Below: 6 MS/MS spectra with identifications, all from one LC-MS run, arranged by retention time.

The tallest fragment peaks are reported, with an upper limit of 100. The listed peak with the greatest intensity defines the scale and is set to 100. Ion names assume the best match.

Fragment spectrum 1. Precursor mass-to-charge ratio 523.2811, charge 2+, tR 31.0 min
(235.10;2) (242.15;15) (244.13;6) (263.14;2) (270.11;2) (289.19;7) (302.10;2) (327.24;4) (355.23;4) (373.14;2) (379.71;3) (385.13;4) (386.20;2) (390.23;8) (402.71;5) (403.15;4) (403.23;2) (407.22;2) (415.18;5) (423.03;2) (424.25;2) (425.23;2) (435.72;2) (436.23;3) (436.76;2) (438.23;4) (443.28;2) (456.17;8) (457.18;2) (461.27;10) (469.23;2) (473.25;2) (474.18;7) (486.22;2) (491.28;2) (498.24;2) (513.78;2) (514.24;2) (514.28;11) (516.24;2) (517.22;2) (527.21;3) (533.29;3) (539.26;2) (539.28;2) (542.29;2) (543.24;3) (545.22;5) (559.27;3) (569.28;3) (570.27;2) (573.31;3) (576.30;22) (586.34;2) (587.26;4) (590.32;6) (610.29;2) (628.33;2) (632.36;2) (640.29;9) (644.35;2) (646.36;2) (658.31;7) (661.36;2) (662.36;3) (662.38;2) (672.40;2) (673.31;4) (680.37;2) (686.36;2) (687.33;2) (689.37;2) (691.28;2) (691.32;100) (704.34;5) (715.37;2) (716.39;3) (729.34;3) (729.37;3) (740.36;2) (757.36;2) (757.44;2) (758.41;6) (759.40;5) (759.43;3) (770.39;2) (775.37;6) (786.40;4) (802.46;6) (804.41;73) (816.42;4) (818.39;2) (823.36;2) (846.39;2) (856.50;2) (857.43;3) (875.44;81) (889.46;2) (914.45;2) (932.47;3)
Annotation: 691.32 = y(7), 875.44 = y(9), 804.41 = y(8), 576.30 = y(6), 242.15 = b(3), 514.28 = parent-H2O(2+), 461.27 = y(5), 390.23 = y(4), 289.19 = y(3), 244.13 = ATA internal, 415.18 = ALDD internal, 402.71 = y(8)(2+), 786.40 = y(8)-H2O, 355.23 = b(4), 673.31 = y(7)-H2O, 438.23 = y(9)(2+), 403.15 = DDAT internal, 559.27 = y(6)-NH3, 857.43 = y(9)-H2O, 757.36 = b(8)
Candidate peptides:
#1 GLALDDATAAK [very strong, 99%]
Bond coverage: 7 of 10 | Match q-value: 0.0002 | Precursor neutral mass: 1044.548 Da

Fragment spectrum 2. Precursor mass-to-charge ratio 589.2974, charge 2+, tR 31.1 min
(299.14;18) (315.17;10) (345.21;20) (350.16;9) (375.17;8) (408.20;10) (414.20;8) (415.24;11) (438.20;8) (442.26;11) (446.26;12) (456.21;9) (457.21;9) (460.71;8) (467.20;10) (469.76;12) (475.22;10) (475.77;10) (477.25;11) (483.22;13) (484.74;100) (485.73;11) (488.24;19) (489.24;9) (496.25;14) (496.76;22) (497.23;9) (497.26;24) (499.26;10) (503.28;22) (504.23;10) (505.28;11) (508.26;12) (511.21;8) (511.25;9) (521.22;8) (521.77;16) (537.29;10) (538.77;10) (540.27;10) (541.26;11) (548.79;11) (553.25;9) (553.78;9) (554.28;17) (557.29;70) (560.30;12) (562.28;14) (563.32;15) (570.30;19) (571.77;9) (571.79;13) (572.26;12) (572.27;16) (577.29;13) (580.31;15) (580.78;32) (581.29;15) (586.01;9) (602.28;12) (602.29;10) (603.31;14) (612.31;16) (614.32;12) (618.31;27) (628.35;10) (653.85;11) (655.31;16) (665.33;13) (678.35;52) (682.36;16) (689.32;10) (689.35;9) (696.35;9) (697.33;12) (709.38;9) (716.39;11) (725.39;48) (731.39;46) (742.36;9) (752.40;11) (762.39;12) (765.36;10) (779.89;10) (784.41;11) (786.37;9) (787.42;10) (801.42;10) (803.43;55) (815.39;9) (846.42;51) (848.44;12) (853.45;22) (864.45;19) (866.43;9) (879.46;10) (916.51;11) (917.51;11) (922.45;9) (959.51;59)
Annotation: 557.29 = parent-CH4SO(2+), 959.51 = y(9), 846.42 = y(8), 731.39 = y(7), 580.78 = parent-NH3(2+), 618.31 = y(6), 503.28 = y(5), 345.21 = y(3), 521.77 = y(10)-CH4SO(2+), 446.26 = y(4), 866.43 = b(9)-CH4SO, 553.78 = y(10)(2+)
Candidate peptides:
#1 AM[+15.9949]LDLDGTPTK [very strong, 99%]
Bond coverage: 8 of 10 | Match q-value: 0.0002 | Precursor neutral mass: 1176.580 Da

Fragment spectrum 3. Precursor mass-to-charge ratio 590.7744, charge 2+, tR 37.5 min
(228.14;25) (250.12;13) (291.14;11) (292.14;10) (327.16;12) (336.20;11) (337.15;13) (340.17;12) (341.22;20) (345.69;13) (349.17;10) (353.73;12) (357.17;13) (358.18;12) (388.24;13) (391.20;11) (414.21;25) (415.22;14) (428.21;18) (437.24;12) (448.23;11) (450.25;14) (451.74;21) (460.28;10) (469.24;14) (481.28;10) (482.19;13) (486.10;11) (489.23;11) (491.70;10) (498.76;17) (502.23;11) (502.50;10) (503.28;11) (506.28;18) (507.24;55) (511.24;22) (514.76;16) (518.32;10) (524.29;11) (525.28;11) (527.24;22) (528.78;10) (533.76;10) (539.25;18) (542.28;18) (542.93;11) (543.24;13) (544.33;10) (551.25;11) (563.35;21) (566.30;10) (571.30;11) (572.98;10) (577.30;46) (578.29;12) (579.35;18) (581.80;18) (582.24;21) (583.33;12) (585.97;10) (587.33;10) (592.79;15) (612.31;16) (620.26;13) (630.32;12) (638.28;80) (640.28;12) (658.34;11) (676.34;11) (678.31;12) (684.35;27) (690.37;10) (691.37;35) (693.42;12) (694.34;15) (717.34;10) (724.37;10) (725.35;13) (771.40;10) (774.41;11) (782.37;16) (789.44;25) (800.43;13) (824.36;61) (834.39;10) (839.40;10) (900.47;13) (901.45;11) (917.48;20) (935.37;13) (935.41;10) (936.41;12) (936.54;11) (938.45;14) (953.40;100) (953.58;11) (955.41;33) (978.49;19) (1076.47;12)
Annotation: 953.40 = y(8), 638.28 = y(6), 824.36 = y(7), 507.24 = y(5), 228.14 = b(2), 620.26 = y(6)-H2O, 357.17 = b(3), 489.23 = y(5)-H2O, 935.41 = y(8)-H2O, 533.76 = y(9)(2+)
Candidate peptides:
#1 NLEWMGDSTK [strong, 90%]
Bond coverage: 5 of 9 | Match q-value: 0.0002 | Precursor neutral mass: 1179.534 Da

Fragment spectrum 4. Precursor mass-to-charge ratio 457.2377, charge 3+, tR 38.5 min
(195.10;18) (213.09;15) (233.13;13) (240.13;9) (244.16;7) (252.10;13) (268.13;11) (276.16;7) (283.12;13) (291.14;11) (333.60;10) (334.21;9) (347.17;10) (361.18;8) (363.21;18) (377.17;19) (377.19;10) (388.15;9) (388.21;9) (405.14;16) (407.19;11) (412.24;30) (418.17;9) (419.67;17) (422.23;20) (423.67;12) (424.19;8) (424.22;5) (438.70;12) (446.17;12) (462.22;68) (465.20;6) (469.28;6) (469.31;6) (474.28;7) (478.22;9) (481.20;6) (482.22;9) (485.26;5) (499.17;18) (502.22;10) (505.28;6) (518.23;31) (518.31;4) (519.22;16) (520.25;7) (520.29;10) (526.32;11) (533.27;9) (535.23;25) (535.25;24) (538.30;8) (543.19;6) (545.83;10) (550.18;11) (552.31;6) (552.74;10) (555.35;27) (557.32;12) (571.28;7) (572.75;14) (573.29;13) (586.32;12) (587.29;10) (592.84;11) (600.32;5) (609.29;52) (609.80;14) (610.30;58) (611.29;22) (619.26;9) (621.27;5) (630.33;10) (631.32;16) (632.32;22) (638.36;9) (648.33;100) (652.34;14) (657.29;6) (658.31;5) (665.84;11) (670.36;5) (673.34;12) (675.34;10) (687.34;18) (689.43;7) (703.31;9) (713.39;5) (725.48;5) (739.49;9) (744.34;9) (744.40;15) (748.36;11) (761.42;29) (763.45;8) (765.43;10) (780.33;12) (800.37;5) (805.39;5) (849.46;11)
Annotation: 648.33 = b(5), 462.22 = y(4), 609.29 = y(5), 518.23 = b(4)-NH3, 761.42 = b(6), 535.25 = b(4), 631.32 = b(5)-NH3, 744.40 = b(6)-NH3, 268.13 = b(4)(2+), 407.19 = b(3), 630.33 = b(5)-H2O
Candidate peptides:
#1 KDYQLLFGEEK [very strong, 98%]
Bond coverage: 5 of 10 | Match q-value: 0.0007 | Precursor neutral mass: 1368.691 Da

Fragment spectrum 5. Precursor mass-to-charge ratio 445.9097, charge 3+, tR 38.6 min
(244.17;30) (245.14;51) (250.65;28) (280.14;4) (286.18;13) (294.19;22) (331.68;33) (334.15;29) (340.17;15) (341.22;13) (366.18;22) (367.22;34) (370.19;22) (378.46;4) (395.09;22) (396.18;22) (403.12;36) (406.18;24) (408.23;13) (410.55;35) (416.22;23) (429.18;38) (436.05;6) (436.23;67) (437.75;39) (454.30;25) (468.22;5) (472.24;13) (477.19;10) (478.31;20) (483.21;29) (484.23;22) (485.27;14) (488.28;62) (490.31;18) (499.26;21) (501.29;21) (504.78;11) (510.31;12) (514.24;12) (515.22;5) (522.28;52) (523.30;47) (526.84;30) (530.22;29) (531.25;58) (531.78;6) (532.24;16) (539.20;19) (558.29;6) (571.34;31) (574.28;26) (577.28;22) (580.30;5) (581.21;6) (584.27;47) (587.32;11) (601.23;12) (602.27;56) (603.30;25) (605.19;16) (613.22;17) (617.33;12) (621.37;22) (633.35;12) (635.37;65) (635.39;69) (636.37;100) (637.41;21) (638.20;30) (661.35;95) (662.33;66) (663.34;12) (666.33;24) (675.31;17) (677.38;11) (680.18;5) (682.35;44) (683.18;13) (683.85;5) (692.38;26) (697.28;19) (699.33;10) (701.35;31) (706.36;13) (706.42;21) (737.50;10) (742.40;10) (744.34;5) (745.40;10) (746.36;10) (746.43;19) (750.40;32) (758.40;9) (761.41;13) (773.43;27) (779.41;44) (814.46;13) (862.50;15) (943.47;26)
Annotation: 635.37 = y(5), 531.25 = b(5), 602.27 = b(6), 522.28 = y(4), 584.27 = b(6)-H2O, 701.35 = b(7), 574.28 = a(6), 943.47 = b(9), 472.24 = b(9)(2+)
Candidate peptides:
#1 KGESEAVIEVFK [strong, 90%]
Bond coverage: 5 of 11 | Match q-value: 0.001 | Precursor neutral mass: 1334.707 Da

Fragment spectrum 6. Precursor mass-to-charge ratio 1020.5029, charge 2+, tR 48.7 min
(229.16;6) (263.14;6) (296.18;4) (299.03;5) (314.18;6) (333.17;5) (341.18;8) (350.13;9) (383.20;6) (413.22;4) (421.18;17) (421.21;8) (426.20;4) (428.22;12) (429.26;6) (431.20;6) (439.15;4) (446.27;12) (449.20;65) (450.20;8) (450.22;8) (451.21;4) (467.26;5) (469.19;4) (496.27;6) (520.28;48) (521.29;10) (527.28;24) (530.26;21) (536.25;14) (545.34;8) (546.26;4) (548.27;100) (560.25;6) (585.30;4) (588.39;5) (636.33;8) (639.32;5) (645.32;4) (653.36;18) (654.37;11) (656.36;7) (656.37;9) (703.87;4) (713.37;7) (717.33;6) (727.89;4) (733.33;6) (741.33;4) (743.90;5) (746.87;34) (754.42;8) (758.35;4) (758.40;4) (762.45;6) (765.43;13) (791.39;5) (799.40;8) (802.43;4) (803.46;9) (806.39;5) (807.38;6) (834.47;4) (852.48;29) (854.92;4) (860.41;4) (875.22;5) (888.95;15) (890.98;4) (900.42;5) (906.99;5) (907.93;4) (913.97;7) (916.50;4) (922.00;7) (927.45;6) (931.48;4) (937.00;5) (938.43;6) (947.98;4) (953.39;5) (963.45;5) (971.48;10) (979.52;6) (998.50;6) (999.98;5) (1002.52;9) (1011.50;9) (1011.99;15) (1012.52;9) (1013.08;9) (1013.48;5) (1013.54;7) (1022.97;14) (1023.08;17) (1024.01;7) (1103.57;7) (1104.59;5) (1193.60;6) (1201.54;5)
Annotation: 548.27 = b(5), 449.20 = b(4), 520.28 = a(5), 746.87 = y(14)(2+), 530.26 = b(5)-H2O, 1011.99 = parent-NH3(2+), 446.27 = y(4), 350.13 = SFD internal, 1011.50 = parent-H2O(2+), 1002.52 = y(10), 421.21 = a(4), 545.34 = y(5), 1103.57 = y(11), 431.20 = b(4)-H2O, 927.45 = y(17)(2+), 645.32 = b(6), 931.48 = y(9)
Candidate peptides:
#1 VSFDVPEYTAEADAVGTLR [very strong, 99%]
Bond coverage: 9 of 18 | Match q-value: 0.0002 | Precursor neutral mass: 2038.991 Da

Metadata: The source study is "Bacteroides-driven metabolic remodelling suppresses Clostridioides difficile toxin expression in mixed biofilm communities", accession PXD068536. The sample comes from Phocaeicola dorei CL02T00C15. Sample conditions: strain: CL02T00C15; medium: SAB+ broth. Protease for the digest: trypsin. The peptides were measured on timsTOF Pro.